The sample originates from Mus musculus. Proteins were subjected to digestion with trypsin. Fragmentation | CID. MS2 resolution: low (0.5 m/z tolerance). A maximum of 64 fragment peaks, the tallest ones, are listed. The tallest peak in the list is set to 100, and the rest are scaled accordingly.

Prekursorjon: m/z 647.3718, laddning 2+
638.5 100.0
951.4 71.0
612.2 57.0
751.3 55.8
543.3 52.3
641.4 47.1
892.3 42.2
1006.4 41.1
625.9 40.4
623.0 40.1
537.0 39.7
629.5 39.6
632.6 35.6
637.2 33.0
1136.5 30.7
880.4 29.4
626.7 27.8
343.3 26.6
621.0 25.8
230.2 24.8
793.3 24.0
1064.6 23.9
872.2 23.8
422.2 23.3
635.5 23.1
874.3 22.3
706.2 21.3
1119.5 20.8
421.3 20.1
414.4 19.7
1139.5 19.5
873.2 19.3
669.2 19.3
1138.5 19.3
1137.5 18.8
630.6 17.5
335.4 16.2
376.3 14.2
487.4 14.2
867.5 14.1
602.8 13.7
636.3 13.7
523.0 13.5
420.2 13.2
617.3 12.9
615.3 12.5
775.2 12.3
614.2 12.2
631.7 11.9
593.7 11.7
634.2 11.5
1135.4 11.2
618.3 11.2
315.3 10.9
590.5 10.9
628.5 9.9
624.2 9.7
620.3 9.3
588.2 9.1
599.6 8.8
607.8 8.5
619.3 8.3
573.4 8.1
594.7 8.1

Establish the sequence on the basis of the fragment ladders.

The 2+ precursor ion, m/z 647.3718, has neutral mass 1292.729 Da.

The y series goes from the C-terminus, and its starting value is water plus a proton (19.018):
y 588.2: +569.2 = residues not identified by this step
y 751.3: +163.1 = Y
y 880.4: +129.1 = E
y 951.4: +71.0 = A
The last y ion falls 342.3 short of MH+, which corresponds to L/I with the terminal +229.16

With a proton (1.007) as the starting point, the b ladder from the N-terminus reads:
b 543.3: +542.3 = residues not identified by this step
b 706.2: +162.9 = Y
b 793.3: +87.1 = S
b 892.3: +99.0 = V
b 1006.4: +114.1 = N
b 1119.5: +113.1 = L/I
From the last b ion up to MH+ less water: 156.2 = R

The spectrum is assigned to [+229.1629]-LAEYSVNIR, calculated mass 1292.729 Da. The ladders do not distinguish L from I.

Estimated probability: 99%
Fragment ions:
y5	588.2
y6	751.3
y6(2+)	376.3
y7	880.4
y8	951.4
b3	543.3
b4	706.2
b5	793.3
b6	892.3
b7	1006.4
b8	1119.5
a1	315.3
precursor-H2O(2+)	638.5